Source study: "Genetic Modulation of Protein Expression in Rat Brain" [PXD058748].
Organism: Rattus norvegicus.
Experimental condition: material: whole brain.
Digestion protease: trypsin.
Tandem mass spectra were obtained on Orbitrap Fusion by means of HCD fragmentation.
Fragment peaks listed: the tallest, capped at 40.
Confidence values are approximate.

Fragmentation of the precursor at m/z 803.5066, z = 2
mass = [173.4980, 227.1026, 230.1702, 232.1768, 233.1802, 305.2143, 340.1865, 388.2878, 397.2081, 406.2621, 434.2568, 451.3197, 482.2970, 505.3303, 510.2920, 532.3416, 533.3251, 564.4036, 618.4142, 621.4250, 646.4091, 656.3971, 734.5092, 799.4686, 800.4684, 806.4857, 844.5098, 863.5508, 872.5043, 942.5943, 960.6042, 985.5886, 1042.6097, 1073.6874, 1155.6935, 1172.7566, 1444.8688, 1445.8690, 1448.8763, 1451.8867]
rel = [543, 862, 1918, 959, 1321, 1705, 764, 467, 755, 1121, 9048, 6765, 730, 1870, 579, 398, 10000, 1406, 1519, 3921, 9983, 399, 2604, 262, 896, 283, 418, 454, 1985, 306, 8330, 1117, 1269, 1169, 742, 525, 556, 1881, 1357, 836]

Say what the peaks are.
int. PE	227.1026
intact tag	305.2143
int. LPE	340.1865
int. PELG	397.2081
a1	406.2621
b1	434.2568
y1	451.3197
a2	505.3303
int. PELGI	510.2920
b2	533.3251
y2	564.4036
a3	618.4142
y3	621.4250
b3	646.4091
y4	734.5092
a5	844.5098
y5	863.5508
b5	872.5043
y6-H2O	942.5943
y6	960.6042
b6	985.5886
b7	1042.6097
y7	1073.6874
b8	1155.6935
y8	1172.7566

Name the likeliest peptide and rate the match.
[TMTpro]-EVLPELGIK[TMTpro]
Conf.: confident

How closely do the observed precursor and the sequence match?
Since the calculated m/z is 803.5072, the error works out to -0.7 ppm.

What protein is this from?
Serine protease inhibitor 2.1 (P09005), residues 123 to 131; number of other genes with the same peptide: 1.